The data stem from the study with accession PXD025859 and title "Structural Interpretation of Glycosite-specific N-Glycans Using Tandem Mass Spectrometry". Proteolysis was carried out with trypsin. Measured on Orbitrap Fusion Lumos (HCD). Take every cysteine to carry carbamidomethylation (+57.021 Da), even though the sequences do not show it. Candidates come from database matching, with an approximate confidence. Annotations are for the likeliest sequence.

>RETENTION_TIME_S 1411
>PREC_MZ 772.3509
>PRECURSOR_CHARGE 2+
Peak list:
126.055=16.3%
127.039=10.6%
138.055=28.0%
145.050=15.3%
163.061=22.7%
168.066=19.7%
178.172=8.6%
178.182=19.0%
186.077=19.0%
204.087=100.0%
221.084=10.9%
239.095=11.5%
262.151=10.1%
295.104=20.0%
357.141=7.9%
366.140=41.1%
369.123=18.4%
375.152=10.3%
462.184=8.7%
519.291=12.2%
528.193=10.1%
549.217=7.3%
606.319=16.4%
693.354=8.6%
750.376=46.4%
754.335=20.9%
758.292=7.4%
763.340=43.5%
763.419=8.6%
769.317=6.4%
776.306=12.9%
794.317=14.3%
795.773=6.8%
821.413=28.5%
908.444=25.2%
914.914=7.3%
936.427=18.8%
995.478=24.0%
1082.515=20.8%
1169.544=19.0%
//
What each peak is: y2+ +SR at 262.151, y5+ +GSL at 519.291, y6+ +S at 606.319, y7+ +S at 693.354, y8+ +G at 750.376, y9+ +A at 821.413, y10+ +S at 908.444, y11+ +S at 995.478, y12+ +S at 1082.515, y13+ +S at 1169.544, b4+ at 375.152, b5+ +S at 462.184, b6+ +S at 549.217, b9+ +SSA at 794.317, b4-H2O+ at 357.141, b9-H2O+ at 776.306, prec-H2O++ at 763.340
Peptide matches:
#1 TGSESSSSAGSSGSLSR [99%]
Modified residues: none; Monoisotopic mass: 1542.6758 Da; Explained intensity: 41%; Neutral mass: 1542.687 Da; Residues the ladder does not order: T1-E4, G13-L15, S16-R17